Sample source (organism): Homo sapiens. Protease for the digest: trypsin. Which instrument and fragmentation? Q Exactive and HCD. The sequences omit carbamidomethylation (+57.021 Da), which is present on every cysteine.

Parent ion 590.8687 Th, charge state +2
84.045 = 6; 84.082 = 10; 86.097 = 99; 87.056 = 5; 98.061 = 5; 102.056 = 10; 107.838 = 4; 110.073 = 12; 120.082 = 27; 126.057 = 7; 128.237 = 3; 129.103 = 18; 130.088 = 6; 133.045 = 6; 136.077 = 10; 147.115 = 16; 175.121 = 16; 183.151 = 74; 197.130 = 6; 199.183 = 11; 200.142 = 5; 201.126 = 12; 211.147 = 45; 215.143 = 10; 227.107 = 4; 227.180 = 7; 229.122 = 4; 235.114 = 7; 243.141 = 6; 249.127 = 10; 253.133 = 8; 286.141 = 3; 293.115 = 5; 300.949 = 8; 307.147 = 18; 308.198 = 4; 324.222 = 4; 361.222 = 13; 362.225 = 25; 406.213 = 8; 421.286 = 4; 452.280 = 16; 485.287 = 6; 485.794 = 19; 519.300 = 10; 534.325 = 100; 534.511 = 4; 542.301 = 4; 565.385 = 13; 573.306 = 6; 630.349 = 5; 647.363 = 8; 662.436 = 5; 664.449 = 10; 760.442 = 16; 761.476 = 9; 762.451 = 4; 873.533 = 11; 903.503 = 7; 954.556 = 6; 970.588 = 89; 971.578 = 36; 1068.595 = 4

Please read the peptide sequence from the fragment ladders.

Neutral precursor mass: 1179.723 Da, from m/z 590.8687 at charge 2+.

y series, read from the C-terminus, beginning at water plus a proton (19.018):
y1 147.115: +128.097 = K
y2 307.147: +160.032 = C(+57.02)
y3 406.213: +99.066 = V
y4 519.300: +113.087 = L/I
y5 647.363: +128.063 = Q
y6 760.442: +113.079 = L/I
y7 873.533: +113.091 = L/I
y8 970.588: +97.055 = P
Mass difference, last y ion to MH+: 210.14 = a gap that may be L/I + P (this step gives no order)

b ions: N-terminus first, starting mass one proton (1.007):
b2 211.147: +210.140 = a gap that may be L/I + P (this step gives no order)
b3 308.198: +97.051 = P
b4 421.286: +113.088 = L/I
b6 662.436: +241.150 = a gap that may be L/I + Q (this step gives no order)

From these steps alone: <210.140>PLLQLVCK. L = Leu or Ile.

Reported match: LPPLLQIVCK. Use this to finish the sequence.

210.140 Da is LP, whose residues add up to 210.137.
The peptide's calculated mass is 1179.705 Da.

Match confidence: 99%
What each peak is: 84.045 [immonium Q-NH3]; 84.082 [immonium K-NH3]; 86.097 [immonium L/I]; 129.103 [y1-H2O]; 130.088 [y1-NH3]; 133.045 [immonium C(cam)]; 147.115 [y1]; 183.151 [a2]; 199.183 [int. LL-CO]; 211.147 [b2]; 227.180 [int. LL]; 307.147 [y2]; 308.198 [b3]; 406.213 [y3]; 421.286 [b4]; 485.794 [y8^2+]; 519.300 [y4]; 534.325 [y9^2+]; 647.363 [y5]; 662.436 [b6]; 664.449 [int. PLLQIV]; 760.442 [y6]; 873.533 [y7]; 970.588 [y8]